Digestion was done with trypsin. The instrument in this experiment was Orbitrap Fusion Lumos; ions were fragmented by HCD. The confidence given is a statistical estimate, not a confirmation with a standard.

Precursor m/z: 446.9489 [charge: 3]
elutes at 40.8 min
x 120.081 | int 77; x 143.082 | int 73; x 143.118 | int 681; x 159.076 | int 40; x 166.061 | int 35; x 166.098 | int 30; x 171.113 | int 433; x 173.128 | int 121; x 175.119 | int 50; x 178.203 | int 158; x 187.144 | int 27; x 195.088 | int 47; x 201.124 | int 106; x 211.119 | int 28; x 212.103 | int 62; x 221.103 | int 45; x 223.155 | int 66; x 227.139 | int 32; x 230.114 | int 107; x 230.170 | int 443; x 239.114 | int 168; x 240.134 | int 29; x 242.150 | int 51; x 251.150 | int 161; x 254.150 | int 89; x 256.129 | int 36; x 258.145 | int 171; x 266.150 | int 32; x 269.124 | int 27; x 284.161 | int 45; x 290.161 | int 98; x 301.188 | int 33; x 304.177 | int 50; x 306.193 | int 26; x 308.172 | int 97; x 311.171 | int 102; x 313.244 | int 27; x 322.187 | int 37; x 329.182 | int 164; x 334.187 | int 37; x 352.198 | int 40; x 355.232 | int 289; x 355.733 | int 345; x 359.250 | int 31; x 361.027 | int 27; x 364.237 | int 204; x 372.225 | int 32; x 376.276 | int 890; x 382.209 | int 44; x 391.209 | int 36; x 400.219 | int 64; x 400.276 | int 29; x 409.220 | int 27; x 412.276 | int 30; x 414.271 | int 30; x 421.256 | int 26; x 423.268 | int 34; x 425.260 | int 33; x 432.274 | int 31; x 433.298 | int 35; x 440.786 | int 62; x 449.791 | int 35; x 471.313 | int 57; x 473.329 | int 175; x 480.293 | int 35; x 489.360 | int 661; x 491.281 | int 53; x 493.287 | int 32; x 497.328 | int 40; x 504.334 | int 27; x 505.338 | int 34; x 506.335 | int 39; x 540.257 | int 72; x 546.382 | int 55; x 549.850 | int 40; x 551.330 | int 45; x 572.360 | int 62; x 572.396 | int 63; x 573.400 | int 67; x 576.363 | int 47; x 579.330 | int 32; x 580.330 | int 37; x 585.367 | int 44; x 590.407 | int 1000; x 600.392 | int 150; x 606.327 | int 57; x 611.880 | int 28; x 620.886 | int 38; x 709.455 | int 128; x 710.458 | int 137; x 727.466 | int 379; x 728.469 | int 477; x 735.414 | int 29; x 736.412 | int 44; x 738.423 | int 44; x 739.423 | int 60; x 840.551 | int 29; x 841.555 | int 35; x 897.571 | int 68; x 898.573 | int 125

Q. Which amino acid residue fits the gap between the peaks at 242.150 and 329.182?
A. The distance between the peaks is 87.032, which fits the residue mass of serine (S), 87.032.

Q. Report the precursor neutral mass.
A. 1337.825 Da; that is (m/z − 1.00728) times 3.

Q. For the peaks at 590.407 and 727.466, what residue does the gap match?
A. Observed difference: 137.059. Matching residue: histidine (H). Residue mass: 137.059.

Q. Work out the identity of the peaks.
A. 143.082: int AA; 143.118: a2; 159.076: int AS; 171.113: b2; 173.128: int SL-CO; 201.124: int SL; 211.119: int HT-CO; 212.103: int AAS-H2O; 221.103: int HT-H2O; 223.155: int IH-CO; 230.114: int AAS; 230.170: tag ion; 239.114: int HT; 240.134: int SLG-H2O; 242.150: b3; 251.150: int IH; 258.145: int SLG; 301.188: a4; 308.172: int GIH; 311.171: b4-H2O; 329.182: b4; 334.187: int IHT-H2O; 352.198: int IHT; 355.232: y4-H2O^2; 359.250: y1-NH3; 364.237: y4^2; 376.276: y1; 409.220: int GIHT; 421.256: int LGIH; 489.360: y2; 572.396: y3-H2O; 590.407: y3; 709.455: y4-H2O; 727.466: y4; 840.551: y5; 897.571: y6

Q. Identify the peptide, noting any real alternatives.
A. VAASLGIHTIK(+229.16)
Confidence in the match: confident, 99%